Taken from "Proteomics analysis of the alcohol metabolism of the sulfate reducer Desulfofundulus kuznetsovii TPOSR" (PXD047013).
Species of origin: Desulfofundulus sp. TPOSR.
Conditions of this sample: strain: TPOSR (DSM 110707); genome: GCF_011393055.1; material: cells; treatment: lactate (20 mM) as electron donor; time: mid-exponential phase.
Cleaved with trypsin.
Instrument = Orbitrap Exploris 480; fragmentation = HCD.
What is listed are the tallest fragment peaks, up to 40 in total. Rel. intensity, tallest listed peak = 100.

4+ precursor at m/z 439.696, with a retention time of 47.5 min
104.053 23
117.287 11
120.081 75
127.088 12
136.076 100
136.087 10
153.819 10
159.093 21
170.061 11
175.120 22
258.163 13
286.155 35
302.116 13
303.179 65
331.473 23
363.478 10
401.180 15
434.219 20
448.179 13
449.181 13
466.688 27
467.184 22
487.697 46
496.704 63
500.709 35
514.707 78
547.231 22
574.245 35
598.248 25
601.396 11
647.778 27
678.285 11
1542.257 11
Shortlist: {"VWDLSYPEFFMQR + a calcium ion in place of two protons (+37.947 Da) (site open)": "fairly confident, 90%"}
Protein match: Putative adenylylsulfate reductase-associated electron transfer protein QmoB (SAMN02745219_03060, A0A1M6L585); Protein positions: 517-529
Ion assignments: 175.120 [y1] | 303.179 [y2] | 434.219 [y3] | 448.179 [y6²⁺] | 496.704 [y7²⁺] | 678.285 [y10²⁺] | 286.155 [b2] | 401.180 [b3] | 487.697 [y7-H2O²⁺] | 258.163 [a2] | 302.116 [internal-WD] | 104.053 [imm. M] | 120.081 [imm. F] | 136.076 [imm. Y] | 159.093 [imm. W]